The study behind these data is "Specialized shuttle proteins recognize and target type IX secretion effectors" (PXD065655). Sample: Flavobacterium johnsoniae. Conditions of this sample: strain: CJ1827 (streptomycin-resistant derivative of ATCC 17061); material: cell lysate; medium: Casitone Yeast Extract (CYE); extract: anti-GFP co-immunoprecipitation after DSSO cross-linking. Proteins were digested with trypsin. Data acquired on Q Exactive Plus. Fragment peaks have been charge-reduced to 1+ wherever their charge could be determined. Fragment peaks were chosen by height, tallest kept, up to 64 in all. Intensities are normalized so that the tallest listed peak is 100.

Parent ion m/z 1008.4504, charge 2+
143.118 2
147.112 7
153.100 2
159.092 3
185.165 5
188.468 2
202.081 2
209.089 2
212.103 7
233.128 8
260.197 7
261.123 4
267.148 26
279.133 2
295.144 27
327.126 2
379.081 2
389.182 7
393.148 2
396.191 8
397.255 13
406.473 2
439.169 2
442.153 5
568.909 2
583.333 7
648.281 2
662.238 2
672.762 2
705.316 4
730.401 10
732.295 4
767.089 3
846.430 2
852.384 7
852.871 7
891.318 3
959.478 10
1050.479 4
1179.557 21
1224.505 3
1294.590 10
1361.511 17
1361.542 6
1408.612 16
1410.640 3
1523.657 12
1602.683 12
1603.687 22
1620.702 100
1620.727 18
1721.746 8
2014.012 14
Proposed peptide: FFTPN[+0.9840]NDGYNDFWHIK (likely); else FFTPNN[+0.9840]DGYNDFWHIK (unlikely)
Same sequence; the site is what is uncertain.
Protein: PKD domain containing protein (Fjoh_1123, A5FKW5) | Measured neutral mass: 2014.886 Da
Ions assigned under the best match:
143.118 2 ?
147.112 7 y1
153.100 2 ?
159.092 3 imm(W)
185.165 5 ?
188.468 2 ?
202.081 2 ?
209.089 2 ?
212.103 7 ?
233.128 8 ?
260.197 7 y2
261.123 4 ?
267.148 26 a2
279.133 2 ?
295.144 27 b2
327.126 2 ?
379.081 2 ?
389.182 7 ?
393.148 2 ?
396.191 8 b3
397.255 13 y3
406.473 2 ?
439.169 2 ?
442.153 5 int. PN[+0.9840]ND
568.909 2 ?
583.333 7 y4
648.281 2 ?
662.238 2 int. PN[+0.9840]NDGY
672.762 2 ?
705.316 4 ?
730.401 10 y5
732.295 4 ?
767.089 3 ?
846.430 2 ?
852.384 7 y14-H2O^2
852.871 7 y14-NH3^2
891.318 3 ?
959.478 10 y7
1050.479 4 ?
1179.557 21 y9
1224.505 3 ?
1294.590 10 y10
1361.511 17 ?
1361.542 6 ?
1408.612 16 y11
1410.640 3 ?
1523.657 12 y12
1602.683 12 y13-H2O
1603.687 22 y13-NH3
1620.702 100 y13
1620.727 18 ?
1721.746 8 y14
2014.012 14 ?